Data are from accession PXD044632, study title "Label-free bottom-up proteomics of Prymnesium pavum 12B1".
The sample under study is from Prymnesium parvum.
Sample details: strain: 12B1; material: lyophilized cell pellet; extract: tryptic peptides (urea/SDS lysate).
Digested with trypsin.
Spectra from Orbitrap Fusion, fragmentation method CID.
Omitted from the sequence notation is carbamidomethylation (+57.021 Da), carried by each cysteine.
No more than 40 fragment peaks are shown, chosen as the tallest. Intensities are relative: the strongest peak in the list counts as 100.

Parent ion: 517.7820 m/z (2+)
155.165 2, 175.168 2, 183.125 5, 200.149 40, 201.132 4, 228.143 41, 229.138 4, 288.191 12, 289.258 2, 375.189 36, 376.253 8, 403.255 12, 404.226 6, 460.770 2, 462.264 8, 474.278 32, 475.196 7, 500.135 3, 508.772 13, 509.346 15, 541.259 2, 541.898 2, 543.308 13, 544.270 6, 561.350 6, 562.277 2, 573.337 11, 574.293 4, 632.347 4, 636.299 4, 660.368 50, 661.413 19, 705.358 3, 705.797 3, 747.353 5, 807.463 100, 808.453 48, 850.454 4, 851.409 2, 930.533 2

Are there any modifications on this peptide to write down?
No, none to report.

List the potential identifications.
NLFSVADLR (0.99)

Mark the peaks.
200.149 (a2), 228.143 (b2), 375.189 (b3), 404.226 (y7(2+)), 460.770 (y8(2+)), 474.278 (y4), 508.772 (p-H2O(2+)), 543.308 (b5-H2O), 544.270 (b5-NH3), 573.337 (y5), 632.347 (b6), 660.368 (y6), 747.353 (b7), 807.463 (y7), 808.453 (y7 13C)

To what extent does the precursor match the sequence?
That is an error of -6.0 ppm, since the calculated m/z is 517.7851.

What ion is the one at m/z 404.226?
m/z 404.226 represents y7(2+), namely the last 7 residues (FSVADLR), charge 2+.